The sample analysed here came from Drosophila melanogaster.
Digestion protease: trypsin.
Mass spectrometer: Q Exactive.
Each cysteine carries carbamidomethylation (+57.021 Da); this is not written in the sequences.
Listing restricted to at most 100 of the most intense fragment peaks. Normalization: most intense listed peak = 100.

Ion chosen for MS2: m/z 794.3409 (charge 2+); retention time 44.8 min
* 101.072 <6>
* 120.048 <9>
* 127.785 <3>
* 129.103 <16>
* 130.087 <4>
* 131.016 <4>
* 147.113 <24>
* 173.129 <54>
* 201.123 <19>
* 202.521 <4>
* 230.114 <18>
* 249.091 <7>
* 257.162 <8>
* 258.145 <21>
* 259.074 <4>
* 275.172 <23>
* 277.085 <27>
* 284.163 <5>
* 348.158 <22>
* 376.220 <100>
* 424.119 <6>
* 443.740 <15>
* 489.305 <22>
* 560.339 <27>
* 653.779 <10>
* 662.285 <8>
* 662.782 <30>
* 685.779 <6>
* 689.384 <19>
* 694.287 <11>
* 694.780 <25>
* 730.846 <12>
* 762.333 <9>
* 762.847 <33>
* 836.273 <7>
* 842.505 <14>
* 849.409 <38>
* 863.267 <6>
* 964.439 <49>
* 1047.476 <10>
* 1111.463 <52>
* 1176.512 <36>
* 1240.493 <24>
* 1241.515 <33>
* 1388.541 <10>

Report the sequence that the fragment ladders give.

Since the precursor at m/z 794.3409 has charge 2+, its neutral mass is 1586.667 Da.

Beginning at water plus a proton (19.018), read the y ions from the C-terminus:
y1 147.113: +128.095 = K
y2 275.172: +128.059 = Q
y3 376.220: +101.048 = T
y4 489.305: +113.085 = L/I
y5 560.339: +71.034 = A
y6 689.384: +129.045 = E
y7 849.409: +160.025 = C(+57.02)
y8 964.439: +115.030 = D
What is left from the last y ion to MH+: 623.24 = residues left unassigned

From a start of one proton (1.007), the b ions read from the N-terminal end:
b2 201.123: +200.116 = possibly L/I + S, or T + V (order not shown)
b3 348.158: +147.035 = M(+15.99)

Given the precursor mass, the b ion at 348.158 and the y ion at 964.439 break bonds that are 276.08 apart: possibly E + M(+15.99) (order not shown)

Partial sequence: [gap 200.116]M(+15.99)[gap 276.08]DCEALTQK. L is written for L/I.

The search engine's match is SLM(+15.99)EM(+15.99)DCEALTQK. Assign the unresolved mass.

- SL: calculated 200.116, observed 200.116
- EM(+15.99): calculated 276.078, observed 276.08
The whole peptide comes to 1586.663 Da, against 1586.667 measured.

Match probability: 99%
Annotation: 147.113 [y1]; 275.172 [y2]; 376.220 [y3]; 489.305 [y4]; 560.339 [y5]; 689.384 [y6]; 849.409 [y7]; 964.439 [y8]; 694.287 [y11^2]; 201.123 [b2]; 348.158 [b3]; 129.103 [y1-H2O]; 130.087 [y1-NH3]; 257.162 [y2-H2O]; 258.145 [y2-NH3]; 1047.476 [y9-CH4SO]; 662.285 [y11-CH4SO^2]; 284.163 [b3-CH4SO]; 173.129 [a2]; 230.114 [internal-TQ]; 249.091 [internal-M(+15.99)E-CO]; 259.074 [internal-M(+15.99)E-H2O]; 277.085 [internal-M(+15.99)E]; 424.119 [internal-M(+15.99)EM(+15.99)]; 101.072 [imm(Q)]